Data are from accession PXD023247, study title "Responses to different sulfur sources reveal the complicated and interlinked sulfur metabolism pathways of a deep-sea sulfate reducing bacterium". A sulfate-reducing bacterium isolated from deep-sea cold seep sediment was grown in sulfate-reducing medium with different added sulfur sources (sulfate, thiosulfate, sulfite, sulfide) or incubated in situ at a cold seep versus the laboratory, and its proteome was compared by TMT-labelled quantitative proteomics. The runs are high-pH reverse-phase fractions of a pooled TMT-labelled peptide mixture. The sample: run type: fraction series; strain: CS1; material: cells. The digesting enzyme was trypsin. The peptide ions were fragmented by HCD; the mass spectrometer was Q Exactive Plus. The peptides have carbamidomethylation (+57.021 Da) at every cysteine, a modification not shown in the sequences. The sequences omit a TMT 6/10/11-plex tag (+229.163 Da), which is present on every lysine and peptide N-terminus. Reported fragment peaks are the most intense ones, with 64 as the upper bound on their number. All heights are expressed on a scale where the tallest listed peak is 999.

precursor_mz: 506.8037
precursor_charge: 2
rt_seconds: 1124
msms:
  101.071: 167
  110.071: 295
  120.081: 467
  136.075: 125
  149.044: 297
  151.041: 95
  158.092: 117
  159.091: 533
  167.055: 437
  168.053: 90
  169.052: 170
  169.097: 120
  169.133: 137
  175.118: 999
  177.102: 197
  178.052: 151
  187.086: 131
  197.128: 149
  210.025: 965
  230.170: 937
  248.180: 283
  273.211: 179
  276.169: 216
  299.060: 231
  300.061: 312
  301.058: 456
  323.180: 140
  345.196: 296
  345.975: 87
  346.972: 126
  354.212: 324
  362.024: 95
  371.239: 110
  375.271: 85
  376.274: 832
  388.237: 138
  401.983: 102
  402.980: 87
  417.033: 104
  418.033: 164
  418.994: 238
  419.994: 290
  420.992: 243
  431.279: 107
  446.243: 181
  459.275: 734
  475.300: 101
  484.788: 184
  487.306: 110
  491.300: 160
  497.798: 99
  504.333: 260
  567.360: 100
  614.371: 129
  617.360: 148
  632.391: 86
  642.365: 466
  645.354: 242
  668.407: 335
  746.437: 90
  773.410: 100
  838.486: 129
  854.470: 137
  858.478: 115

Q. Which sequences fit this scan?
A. DTPVPVR
How sure: 0.85
Lower-ranked matches: none of these (0.15)

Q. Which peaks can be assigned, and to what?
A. [(158.092, "y1-NH3"), (175.118, "y1"), (230.170, "tag ion"), (345.196, "b1"), (354.212, "y3-NH3"), (371.239, "y3"), (446.243, "b2"), (497.798, "prec-H2O²⁺"), (567.360, "y5"), (614.371, "a4"), (642.365, "b4"), (668.407, "y6"), (838.486, "b6")]

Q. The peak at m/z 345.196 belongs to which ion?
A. Ion b1 is the peak at m/z 345.196: the first residue (D), charge 1+.

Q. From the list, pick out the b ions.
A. b1, b2, b4 and b6.